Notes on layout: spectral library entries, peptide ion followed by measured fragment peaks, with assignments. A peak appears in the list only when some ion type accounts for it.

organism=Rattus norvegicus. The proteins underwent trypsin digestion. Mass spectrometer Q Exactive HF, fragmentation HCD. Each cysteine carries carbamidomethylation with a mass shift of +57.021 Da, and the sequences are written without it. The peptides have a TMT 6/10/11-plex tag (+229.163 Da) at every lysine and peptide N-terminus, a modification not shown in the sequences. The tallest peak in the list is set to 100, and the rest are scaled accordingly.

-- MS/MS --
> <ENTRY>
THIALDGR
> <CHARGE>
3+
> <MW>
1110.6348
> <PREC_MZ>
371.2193
idx,m/e,relative abundance,assignment
1,110.072,43,H immonium
2,112.087,4,R-NH3 immonium
3,157.134,8,internal IA-CO
4,158.093,9,y1-NH3
5,175.119,17,y1
6,185.129,6,internal IA
7,215.114,6,y2-NH3
8,230.171,18,intact tag
9,232.141,74,y2
10,234.642,16,b2++
11,291.184,8,b3++
12,303.223,4,a1
13,326.704,5,b4++
14,330.141,6,y3-NH3
15,331.218,24,b1
16,347.168,14,y3
17,440.283,17,a2
18,450.268,9,b2-H2O
19,460.252,26,y4
20,468.278,100,b2
21,531.289,62,y5
22,644.375,6,y6
Assignment confidence: 0.99

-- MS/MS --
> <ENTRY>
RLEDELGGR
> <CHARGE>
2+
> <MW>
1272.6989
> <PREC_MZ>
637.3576
idx,m/e,relative abundance,assignment
1,112.087,15,R-NH3 immonium
2,158.093,17,y1-NH3
3,175.119,46,y1
4,230.170,71,intact tag
5,386.272,9,b1
6,402.243,22,y4
7,484.770,11,b6-NH3++
8,531.289,53,y5
9,628.845,100,p-NH3++
10,726.398,9,b4-NH3
11,743.424,47,b4
12,888.447,14,y8
13,968.538,30,b6-NH3
Assignment confidence: 0.95

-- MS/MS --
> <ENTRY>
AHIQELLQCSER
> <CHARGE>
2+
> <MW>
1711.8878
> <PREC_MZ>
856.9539
idx,m/e,relative abundance,assignment
1,110.072,17,H immonium
2,175.119,61,y1
3,230.171,100,intact tag
4,273.212,22,a1
5,301.209,57,b1
6,410.272,11,a2
7,438.268,52,b2
8,523.352,11,a3
9,551.350,23,b3
10,679.416,13,b4
11,792.364,11,y6
12,808.448,22,b5
13,847.944,12,p-H2O++
14,848.442,33,p-NH3++
15,905.453,14,y7
16,921.527,14,b6
17,1162.557,29,y9
18,1275.639,27,y10
19,1412.695,14,y11
20,1413.698,15,y11 isotope
Assignment confidence: 0.99